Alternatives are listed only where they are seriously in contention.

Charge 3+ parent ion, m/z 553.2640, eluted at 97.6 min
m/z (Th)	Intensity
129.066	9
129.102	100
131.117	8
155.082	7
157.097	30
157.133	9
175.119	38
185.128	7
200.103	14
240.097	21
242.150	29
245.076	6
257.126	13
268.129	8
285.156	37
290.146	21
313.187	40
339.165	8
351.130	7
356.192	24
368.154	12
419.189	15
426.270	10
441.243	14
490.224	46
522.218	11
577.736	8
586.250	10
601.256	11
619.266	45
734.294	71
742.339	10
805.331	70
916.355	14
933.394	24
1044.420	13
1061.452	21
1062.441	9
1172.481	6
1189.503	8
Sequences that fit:
#1 (carb)-IQALQQQADEAEDR, more likely than not, 75%
Measured neutral mass: 1656.770 Da
Peak identities: 129.102 a1, 157.097 b1, 157.133 internal AL-CO, 175.119 y1, 185.128 internal AL, 200.103 internal QA, 242.150 internal LQ, 245.076 internal DE, 257.126 internal QQ, 268.129 b2-NH3, 285.156 b2, 290.146 y2, 313.187 internal QAL, 339.165 b3-NH3, 356.192 b3, 419.189 y3, 441.243 internal QALQ, 490.224 y4, 522.218 y9-H2O++, 586.250 y10-H2O++, 601.256 y5-H2O, 619.266 y5, 734.294 y6, 742.339 y13-H2O++, 805.331 y7, 916.355 y8-NH3, 933.394 y8, 1044.420 y9-NH3, 1061.452 y9, 1172.481 y10-NH3, 1189.503 y10

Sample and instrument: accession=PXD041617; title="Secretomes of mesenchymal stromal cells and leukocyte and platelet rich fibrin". Species sampled: Homo sapiens. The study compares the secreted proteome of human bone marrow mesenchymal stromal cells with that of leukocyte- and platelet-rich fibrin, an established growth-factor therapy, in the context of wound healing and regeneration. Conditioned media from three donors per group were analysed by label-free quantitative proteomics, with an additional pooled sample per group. Sample details: material: L-PRF conditioned medium; extract: conditioned medium, 3 kDa ultrafiltration. Protein digestion was performed with trypsin. Instrument: LTQ Orbitrap Elite; fragmentation: HCD.